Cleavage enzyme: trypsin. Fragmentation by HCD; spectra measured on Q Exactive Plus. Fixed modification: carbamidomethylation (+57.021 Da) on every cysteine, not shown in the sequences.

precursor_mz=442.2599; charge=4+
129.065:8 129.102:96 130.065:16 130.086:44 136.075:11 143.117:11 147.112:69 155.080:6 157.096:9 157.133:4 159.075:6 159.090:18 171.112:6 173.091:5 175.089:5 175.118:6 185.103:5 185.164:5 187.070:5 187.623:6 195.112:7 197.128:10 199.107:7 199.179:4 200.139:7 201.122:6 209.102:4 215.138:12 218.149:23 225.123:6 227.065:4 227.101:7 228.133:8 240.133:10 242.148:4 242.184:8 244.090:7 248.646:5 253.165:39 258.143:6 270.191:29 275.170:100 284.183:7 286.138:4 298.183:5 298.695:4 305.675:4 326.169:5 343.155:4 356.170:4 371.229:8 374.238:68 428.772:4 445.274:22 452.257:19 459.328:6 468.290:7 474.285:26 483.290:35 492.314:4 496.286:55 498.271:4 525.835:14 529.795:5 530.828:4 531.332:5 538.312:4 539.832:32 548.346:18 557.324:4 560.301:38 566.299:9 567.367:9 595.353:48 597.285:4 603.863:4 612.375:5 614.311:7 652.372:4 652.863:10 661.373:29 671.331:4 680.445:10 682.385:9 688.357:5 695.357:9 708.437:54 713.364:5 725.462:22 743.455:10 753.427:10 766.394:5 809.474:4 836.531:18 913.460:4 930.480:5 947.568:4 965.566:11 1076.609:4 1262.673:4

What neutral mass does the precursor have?
Mass (neutral) 1765.010 Da, computed as (m/z − 1.00728) × 4.

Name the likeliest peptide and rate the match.
LRPEVLKEIQDAVGAK
Estimated probability: 99%

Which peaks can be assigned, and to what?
{"y1": 147.11, "y2": 218.15, "y3": 275.17, "y4": 374.24, "y4^2+": 187.62, "y5": 445.27, "y6": 560.30, "y7": 688.36, "y9": 930.48, "y10^2+": 529.80, "b2": 270.19, "b4": 496.29, "b4^2+": 248.65, "b5": 595.35, "b5^2+": 298.18, "b6": 708.44, "b7": 836.53, "b8": 965.57, "b8^2+": 483.29, "b9^2+": 539.83, "b10^2+": 603.86, "b11^2+": 661.37, "y1-H2O": 129.10, "y1-NH3": 130.09, "y2-H2O": 200.14, "y2-NH3": 201.12, "y3-NH3": 258.14, "y7-NH3": 671.33, "y9-NH3": 913.46, "b2-NH3": 253.17, "b3-H2O^2+": 175.12, "b4-NH3^2+": 240.13, "b8-H2O": 947.57, "b8-H2O^2+": 474.29, "b9-H2O^2+": 530.83, "b11-H2O^2+": 652.37, "b11-NH3^2+": 652.86, "a4": 468.29, "a6": 680.45, "internal-GA": 129.07, "internal-AV-CO": 143.12, "internal-VG": 157.10, "internal-DA-CO": 159.08, "internal-AV": 171.11, "internal-DA": 187.07, "internal-PE-CO": 199.11, "internal-PE": 227.10, "internal-AVG": 228.13, "internal-IQ": 242.15, "internal-LK": 242.18, "internal-QD": 244.09, "internal-DAV": 286.14, "internal-PEV": 326.17, "internal-LKE": 371.23, "b9-H2O^2+ isotope": 531.33}

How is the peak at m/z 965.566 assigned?
The peak at m/z 965.566 is assigned to b8, which represents the first 8 residues (LRPEVLKE), charge 1+.